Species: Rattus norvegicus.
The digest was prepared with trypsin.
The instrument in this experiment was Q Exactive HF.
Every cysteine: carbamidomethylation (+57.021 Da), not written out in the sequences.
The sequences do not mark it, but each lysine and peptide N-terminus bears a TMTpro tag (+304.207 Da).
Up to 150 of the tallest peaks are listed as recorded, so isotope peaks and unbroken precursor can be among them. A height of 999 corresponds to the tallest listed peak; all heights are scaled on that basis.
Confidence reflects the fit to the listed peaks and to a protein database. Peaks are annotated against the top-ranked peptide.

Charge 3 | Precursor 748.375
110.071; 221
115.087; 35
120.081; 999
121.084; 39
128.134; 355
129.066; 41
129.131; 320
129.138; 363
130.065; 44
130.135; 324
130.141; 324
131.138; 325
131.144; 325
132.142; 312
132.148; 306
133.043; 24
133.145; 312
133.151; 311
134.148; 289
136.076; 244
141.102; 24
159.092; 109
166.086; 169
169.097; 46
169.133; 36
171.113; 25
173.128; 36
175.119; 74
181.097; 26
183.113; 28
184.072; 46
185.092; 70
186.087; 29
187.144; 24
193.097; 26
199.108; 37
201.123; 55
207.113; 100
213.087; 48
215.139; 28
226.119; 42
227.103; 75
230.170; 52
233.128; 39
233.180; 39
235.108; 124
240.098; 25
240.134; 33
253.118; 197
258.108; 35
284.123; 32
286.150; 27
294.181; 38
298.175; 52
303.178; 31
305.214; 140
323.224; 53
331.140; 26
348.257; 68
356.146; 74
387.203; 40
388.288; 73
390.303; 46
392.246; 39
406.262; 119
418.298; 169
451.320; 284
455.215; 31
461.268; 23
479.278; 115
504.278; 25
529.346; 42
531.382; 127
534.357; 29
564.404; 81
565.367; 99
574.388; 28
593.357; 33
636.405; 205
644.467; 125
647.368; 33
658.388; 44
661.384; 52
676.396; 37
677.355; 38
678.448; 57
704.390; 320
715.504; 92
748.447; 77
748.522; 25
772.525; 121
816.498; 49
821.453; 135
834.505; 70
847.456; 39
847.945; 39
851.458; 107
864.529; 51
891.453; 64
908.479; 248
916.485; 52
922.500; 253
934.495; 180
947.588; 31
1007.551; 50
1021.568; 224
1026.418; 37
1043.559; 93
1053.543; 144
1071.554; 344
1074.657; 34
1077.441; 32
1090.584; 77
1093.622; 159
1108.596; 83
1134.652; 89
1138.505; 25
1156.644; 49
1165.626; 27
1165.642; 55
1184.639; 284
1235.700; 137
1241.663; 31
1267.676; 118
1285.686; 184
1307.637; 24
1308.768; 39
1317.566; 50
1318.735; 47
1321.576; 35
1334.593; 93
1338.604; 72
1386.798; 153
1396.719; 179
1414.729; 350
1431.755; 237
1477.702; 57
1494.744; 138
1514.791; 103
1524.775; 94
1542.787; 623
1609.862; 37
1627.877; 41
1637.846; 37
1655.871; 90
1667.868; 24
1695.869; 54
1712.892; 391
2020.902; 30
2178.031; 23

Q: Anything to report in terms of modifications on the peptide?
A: No.

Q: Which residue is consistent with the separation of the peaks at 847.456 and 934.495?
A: The distance between the peaks is 87.039, which fits the residue mass of serine (S), 87.032.

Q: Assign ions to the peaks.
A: y(1) 166.086; y(2) 253.118; b(1) 406.262; b(4) 661.384; b(5) 847.456; b(6) 934.495; b(7) 1071.554; b(8) 1184.639; b(9) 1285.686; b(10) 1414.729; b(11) 1542.787; b(12) 1655.871; b(13) 1712.892; y(2)-18 235.108; b(6)-18 916.485; b(7)-18 1053.543; b(9)-18 1267.676; b(10)-18 1396.719; b(11)-18 1524.775; b(13)-17 1695.869; b(13)-18(2+) 847.945; a(7) 1043.559; a(8) 1156.644; a(11) 1514.791; a(12) 1627.877; int(IG) 171.113; int(IT-28) 187.144; int(IT) 215.139; int(EQ-18) 240.098; int(EQ) 258.108; imm(H) 110.071; imm(F) 120.081; imm(W) 159.092; tag ion 305.214; reporter ion 128.134; reporter ion 129.131; reporter ion 129.138; reporter ion 130.135; reporter ion 130.141; reporter ion 131.138; reporter ion 131.144; reporter ion 132.142; reporter ion 132.148; reporter ion 133.145; reporter ion 133.151; reporter ion 134.148; imm(F) isotope 121.084

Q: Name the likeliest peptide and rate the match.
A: TPGTWSHITEQIGMFSF, firm, 99%

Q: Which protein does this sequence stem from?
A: Aspartate aminotransferase, cytoplasmic (Got1, P13221), residues 347 to 363.

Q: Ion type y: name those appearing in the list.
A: y1 and y2.